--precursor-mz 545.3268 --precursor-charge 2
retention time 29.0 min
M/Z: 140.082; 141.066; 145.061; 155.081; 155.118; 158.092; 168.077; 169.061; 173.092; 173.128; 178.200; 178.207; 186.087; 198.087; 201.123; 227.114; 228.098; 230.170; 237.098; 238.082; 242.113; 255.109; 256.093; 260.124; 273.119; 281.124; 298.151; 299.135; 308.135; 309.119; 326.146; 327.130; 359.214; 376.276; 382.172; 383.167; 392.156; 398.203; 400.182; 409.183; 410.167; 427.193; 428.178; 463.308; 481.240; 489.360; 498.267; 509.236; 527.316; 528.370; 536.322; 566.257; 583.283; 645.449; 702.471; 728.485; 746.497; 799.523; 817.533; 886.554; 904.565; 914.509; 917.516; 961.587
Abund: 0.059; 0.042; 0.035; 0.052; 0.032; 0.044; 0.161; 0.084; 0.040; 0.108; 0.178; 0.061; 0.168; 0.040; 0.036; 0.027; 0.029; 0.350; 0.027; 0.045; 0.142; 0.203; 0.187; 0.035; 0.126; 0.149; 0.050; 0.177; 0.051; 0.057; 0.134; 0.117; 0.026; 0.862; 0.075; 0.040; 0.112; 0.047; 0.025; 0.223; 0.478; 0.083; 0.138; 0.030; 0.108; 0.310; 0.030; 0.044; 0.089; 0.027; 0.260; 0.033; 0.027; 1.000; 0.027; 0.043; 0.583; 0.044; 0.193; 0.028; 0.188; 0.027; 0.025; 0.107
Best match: QGSATVGLK(+229.16)
Confidence: 99%
Modified residues: a TMT 6/10/11-plex tag on K9; Chemical formula: C44[13C]4H85N12[15N]O15; Precursor error: -0.2 ppm; Matched intensity: 71%; Bond coverage: 7 of 8; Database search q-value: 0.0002; Stretches of unproven order: V6-G7
Identified fragments: 145.06 is internal-GS; 155.08 is internal-AT-H2O; 158.09 is a2; 168.08 is b2-H2O; 169.06 is b2-NH3; 173.09 is internal-AT; 173.13 is internal-TV-CO; 186.09 is b2; 201.12 is internal-TV; 230.17 is intact tag; 242.11 is internal-SAT-H2O; 255.11 is b3-H2O; 256.09 is b3-NH3; 260.12 is internal-SAT; 273.12 is b3; 326.15 is b4-H2O; 327.13 is b4-NH3; 376.28 is y1; 427.19 is b5-H2O; 428.18 is b5-NH3; 489.36 is y2; 528.37 is y3-H2O; 536.32 is precursor-H2O^2+; 583.28 is b7-H2O; 645.45 is y4; 728.49 is y5-H2O; 746.50 is y5; 799.52 is y6-H2O; 817.53 is y6; 886.55 is y7-H2O; 904.57 is y7; 961.59 is y8

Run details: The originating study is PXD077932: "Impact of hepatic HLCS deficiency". The analysed material came from Mus musculus. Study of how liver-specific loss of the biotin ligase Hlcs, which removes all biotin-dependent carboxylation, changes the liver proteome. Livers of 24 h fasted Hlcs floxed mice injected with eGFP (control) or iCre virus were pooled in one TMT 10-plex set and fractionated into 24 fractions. The sample: run type: fraction series; material: liver; genotype: Hlcs floxed; time: 24 h fasted; tmt mix: eGFP-injected control and iCre-injected Hlcs liver knockout; fraction: 19. Proteins were digested with trypsin. The peptide ions were fragmented by HCD; the mass spectrometer was Orbitrap Fusion Lumos.